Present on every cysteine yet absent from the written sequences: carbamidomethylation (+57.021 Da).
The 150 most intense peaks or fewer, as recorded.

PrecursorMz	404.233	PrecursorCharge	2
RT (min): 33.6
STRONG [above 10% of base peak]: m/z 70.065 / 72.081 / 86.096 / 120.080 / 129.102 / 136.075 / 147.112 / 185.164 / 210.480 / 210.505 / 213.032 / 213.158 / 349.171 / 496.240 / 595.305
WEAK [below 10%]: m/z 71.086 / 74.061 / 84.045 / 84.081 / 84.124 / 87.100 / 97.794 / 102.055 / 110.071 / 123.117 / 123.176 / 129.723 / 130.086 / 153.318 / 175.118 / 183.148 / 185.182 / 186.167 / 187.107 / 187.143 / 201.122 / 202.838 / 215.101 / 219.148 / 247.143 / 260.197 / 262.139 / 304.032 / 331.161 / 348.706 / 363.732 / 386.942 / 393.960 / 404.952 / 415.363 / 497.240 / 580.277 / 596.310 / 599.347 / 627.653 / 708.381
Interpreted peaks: 147.112 [y_1 +K], 262.139 [y_2 +D], 349.171 [y_3 +S], 496.240 [y_4 +F], 595.305 [y_5 +V], 708.381 [y_6 +L], 213.158 [b_2 +VL], 129.102 [y_1-H2O], 130.086 [y_1-NH3], 331.161 [y_3-H2O], 185.164 [a_2], 219.148 [int(VF-CO)], 247.143 [int(VF)], 72.081 [immonium V], 84.081 [immonium K-NH3], 86.096 [immonium L/I], 120.080 [immonium F], 87.100 [immonium L/I 13C], 186.167 [a_2 13C], 497.240 [y_4 13C], 596.310 [y_5 13C]
Peptide: VLVFSDK (prob. 99%)
Monoisotopic mass: 806.4538 Da; Intensity explained: 64%; Cleavages seen: 6 of 6; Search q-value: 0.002; Observed mass: 806.451 Da; Residues whose order the peaks leave open: none

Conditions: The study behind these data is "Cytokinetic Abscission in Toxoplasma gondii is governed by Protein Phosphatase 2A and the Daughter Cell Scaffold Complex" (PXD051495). The sample was prepared from Toxoplasma gondii. The digestion used trypsin. Instrument of acquisition: Q Exactive HF.